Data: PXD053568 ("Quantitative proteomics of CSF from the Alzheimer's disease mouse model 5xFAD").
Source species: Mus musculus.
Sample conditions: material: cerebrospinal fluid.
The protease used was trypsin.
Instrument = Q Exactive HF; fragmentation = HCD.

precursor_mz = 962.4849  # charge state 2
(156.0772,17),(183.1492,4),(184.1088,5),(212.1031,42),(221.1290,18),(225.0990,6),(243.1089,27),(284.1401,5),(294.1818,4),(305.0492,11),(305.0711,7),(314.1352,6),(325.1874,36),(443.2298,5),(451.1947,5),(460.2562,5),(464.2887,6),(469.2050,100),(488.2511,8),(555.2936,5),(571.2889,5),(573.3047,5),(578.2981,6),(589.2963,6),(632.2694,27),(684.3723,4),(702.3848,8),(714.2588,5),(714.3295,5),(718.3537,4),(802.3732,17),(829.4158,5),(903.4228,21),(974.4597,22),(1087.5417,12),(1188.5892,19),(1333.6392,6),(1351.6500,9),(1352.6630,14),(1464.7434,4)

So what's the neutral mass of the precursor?
Multiplying (m/z − 1.00728) by 2 gives a neutral mass of 1922.955 Da.

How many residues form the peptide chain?
Residue count: 17.

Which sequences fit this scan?
1. TFPNLYTLATGLYPESH, confident

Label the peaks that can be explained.
mz,ion
156.0772,y1
184.1088,PN-CO internal
212.1031,PN internal
221.1290,a2
225.0990,y2-H2O
243.1089,y2
314.1352,PES internal
325.1874,PNL internal
451.1947,y4-H2O
469.2050,y4
488.2511,PNLY internal
555.2936,b5-H2O
573.3047,b5
589.2963,PNLYT internal
632.2694,y5
702.3848,PNLYTL internal
718.3537,b6-H2O
802.3732,y7
829.4158,y15-H2O²⁺
903.4228,y8
974.4597,y9
1087.5417,y10
1188.5892,y11
1333.6392,y12-H2O
1351.6500,y12
1352.6630,y12 13C
1464.7434,y13

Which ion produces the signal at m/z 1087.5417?
That's y10 at m/z 1087.5417, in other words the last 10 residues (LATGLYPESH), charge 1+.

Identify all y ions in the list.
y1, y2, y4, y5, y7, y8, y9, y10, y11, y12 and y13.